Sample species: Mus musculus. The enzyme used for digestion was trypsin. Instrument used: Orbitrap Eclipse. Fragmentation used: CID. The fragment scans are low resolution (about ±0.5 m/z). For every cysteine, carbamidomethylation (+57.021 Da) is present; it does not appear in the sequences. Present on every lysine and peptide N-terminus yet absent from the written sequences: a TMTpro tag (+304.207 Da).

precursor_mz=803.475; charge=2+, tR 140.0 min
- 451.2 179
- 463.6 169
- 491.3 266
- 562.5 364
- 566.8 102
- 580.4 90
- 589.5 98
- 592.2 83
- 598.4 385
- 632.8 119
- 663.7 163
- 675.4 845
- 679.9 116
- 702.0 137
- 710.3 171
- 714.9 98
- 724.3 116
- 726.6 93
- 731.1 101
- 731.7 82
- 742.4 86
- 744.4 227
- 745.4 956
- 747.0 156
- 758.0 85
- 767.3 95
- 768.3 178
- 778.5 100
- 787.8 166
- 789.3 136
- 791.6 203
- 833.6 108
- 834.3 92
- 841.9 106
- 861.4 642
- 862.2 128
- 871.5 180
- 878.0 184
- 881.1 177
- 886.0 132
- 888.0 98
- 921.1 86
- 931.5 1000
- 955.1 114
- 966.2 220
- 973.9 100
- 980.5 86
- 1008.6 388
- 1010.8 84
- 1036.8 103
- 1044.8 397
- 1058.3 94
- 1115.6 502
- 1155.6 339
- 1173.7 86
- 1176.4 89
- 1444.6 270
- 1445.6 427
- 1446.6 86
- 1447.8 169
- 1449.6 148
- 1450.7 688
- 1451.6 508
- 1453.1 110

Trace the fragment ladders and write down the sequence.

The neutral mass calculated from the precursor m/z 803.475 and charge 2+ is 1604.935 Da.

y-ion ladder, read starting at the C-terminus, from H2O plus a proton (19.018):
y1 451.2: +432.2 = K(+304.21)
y2 598.4: +147.2 = F
y3 745.4: +147.0 = F
y4 931.5: +186.1 = W
y5 1044.8: +113.3 = L/I
y6 1115.6: +70.8 = A
Taking the last y ion from MH+ leaves 490.3 = W with the terminal +304.21

From a start of one proton (1.007), the b ions read from the N-terminal end:
b1 491.3: +490.3 = W with the terminal +304.21
b2 562.5: +71.2 = A
b3 675.4: +112.9 = L/I
b4 861.4: +186.0 = W
b5 1008.6: +147.2 = F
b6 1155.6: +147.0 = F
Final b -> MH+ less water: 432.3 = K(+304.21)

So the match is WALWFFK, and its mass works out to 1604.936 Da. The mass differences alone cannot distinguish L from I.

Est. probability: 99%
Assignments: {"y4": 931.5, "y3": 745.4, "b3": 675.4, "b4": 861.4, "y6": 1115.6, "y5": 1044.8, "b5": 1008.6, "y2": 598.4, "b2": 562.5, "b6": 1155.6, "b1": 491.3, "y1": 451.2, "y2-H2O": 580.4, "a5": 980.5}